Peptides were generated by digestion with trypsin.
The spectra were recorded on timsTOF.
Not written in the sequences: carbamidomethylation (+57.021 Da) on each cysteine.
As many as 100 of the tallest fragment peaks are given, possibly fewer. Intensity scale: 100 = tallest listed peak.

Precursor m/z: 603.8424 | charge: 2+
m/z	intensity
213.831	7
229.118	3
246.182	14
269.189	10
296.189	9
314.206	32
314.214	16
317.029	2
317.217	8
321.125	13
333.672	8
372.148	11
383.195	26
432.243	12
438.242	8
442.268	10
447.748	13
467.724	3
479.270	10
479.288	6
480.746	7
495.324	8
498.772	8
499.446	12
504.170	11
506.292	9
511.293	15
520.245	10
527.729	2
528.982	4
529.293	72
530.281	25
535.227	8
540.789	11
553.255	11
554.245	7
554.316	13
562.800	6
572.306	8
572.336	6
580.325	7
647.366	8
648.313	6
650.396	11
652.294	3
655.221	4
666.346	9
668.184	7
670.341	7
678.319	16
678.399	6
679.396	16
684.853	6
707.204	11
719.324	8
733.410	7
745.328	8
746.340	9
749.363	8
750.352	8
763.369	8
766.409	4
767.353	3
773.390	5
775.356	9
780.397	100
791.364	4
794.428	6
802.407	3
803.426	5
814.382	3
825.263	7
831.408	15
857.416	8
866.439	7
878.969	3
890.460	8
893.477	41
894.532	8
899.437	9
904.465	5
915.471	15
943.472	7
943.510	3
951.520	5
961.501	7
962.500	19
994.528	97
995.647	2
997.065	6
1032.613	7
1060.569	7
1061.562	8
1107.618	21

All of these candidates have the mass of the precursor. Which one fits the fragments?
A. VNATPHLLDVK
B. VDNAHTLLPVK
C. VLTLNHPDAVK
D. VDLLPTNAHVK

It is C, VLTLNHPDAVK. Matched b and y ion counts: 6 for A, 5 for B, 15 for C and 6 for D.

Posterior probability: 99%
Annotation: 246.182 [y2], 314.206 [b3], 317.217 [y3], 432.243 [y4], 438.242 [y8-H2O 2+], 511.293 [y5-H2O], 529.293 [y5], 554.316 [y10 2+], 650.396 [a6], 666.346 [y6], 678.399 [b6], 763.369 [y7-NH3], 780.397 [y7], 890.460 [b8], 893.477 [y8], 943.510 [b9-H2O], 961.501 [b9], 994.528 [y9], 1060.569 [b10], 1107.618 [y10]